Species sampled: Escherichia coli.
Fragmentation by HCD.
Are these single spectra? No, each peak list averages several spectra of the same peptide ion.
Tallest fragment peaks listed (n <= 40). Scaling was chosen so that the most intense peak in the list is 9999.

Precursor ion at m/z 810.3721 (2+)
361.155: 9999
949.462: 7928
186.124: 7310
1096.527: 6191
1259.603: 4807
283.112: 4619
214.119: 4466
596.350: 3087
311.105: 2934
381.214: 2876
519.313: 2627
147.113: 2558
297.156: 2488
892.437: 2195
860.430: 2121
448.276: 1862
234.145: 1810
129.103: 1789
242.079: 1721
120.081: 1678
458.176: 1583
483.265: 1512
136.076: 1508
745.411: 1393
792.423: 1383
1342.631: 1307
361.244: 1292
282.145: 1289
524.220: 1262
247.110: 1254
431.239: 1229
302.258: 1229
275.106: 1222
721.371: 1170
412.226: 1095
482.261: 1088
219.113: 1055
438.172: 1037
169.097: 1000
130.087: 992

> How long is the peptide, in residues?
It has 15 residues.

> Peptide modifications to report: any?
Yes (oxidation on M3).

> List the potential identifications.
NVM[Oxidation]YFGGNSDASTIK
How sure: 0.99

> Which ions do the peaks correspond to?
| m/z | ion |
|---|---|
| 120.081 | imm(F) |
| 129.103 | y1-H2O |
| 130.087 | y1-NH3 |
| 136.076 | imm(Y) |
| 147.113 | y1 |
| 186.124 | a2 |
| 214.119 | b2 |
| 219.113 | internal VM[Oxidation]-CO |
| 247.110 | internal VM[Oxidation] |
| 283.112 | internal M[Oxidation]Y-CO |
| 297.156 | b3-CH4SO |
| 311.105 | internal M[Oxidation]Y |
| 361.155 | b3 |
| 361.244 | y3 |
| 448.276 | y4 |
| 458.176 | internal M[Oxidation]YF |
| 519.313 | y5 |
| 524.220 | b4 |
| 721.371 | y7 |
| 892.437 | y9 |
| 949.462 | y10 |
| 1096.527 | y11 |
| 1259.603 | y12 |
| 1342.631 | y13-CH4SO |

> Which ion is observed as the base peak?
The ion observed at m/z 361.155 is b3. It represents the first 3 residues (NVM), charge 1+.